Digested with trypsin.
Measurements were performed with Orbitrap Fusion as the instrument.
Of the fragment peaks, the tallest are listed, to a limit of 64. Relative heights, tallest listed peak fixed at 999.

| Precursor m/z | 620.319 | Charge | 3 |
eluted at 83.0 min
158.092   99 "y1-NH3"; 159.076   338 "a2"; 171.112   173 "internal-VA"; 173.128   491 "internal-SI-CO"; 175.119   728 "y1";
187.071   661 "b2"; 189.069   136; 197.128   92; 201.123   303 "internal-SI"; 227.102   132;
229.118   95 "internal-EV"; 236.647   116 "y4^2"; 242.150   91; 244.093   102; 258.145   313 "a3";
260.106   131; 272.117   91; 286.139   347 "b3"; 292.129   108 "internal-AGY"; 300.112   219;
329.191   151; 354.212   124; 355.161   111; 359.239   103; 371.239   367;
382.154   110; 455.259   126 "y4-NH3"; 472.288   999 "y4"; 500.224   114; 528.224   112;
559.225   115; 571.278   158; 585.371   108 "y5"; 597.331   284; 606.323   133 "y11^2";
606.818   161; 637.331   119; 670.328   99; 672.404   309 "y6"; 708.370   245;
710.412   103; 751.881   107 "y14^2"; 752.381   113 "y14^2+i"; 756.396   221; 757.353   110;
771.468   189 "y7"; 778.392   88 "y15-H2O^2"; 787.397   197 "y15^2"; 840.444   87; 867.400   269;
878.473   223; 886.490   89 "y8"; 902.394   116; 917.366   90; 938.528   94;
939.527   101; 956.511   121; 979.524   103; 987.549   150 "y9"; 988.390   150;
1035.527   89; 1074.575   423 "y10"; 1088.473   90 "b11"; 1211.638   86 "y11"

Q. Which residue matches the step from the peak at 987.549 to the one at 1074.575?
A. With a residue mass of 87.032, serine (S) matches the gap of 87.026.

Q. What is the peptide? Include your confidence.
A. GEVAGYAHSTDVSIPSLR (90%)

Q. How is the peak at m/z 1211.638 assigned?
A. The annotation at m/z 1211.638 is y11, which stands for the last 11 residues (HSTDVSIPSLR), charge 1+.

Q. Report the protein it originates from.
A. TldD/PmbA family protein (SPO3077, Q5LNX6, Ruegeria pomeroyi), residues 69 to 86.

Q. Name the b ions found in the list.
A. b2, b3 and b11.

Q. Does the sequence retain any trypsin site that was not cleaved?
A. Zero.